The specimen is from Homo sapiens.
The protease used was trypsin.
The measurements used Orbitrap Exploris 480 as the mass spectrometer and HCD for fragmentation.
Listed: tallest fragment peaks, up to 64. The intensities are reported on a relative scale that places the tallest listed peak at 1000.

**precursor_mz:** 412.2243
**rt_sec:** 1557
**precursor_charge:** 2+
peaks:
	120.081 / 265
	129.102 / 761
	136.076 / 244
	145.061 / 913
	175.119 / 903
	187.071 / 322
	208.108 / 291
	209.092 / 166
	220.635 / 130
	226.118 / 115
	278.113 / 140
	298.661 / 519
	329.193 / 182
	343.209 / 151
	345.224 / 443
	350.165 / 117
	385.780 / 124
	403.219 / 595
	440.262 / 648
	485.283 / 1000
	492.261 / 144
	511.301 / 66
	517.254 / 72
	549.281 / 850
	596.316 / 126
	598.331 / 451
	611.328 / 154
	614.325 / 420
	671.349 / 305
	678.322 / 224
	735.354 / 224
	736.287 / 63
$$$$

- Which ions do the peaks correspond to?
  175.119 = y1; 208.108 = b2-H2O; 209.092 = b2-NH3; 220.635 = y4 2+; 226.118 = b2; 343.209 = y3; 403.219 = prec-H2O 2+; 440.262 = y4; 511.301 = y5; 598.331 = y6

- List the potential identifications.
  - QPSAPPAR (0.99)

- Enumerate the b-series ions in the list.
  b2.

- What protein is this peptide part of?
  Coiled-coil domain-containing protein 8 (CCDC8, Q9H0W5), residues 163 to 170.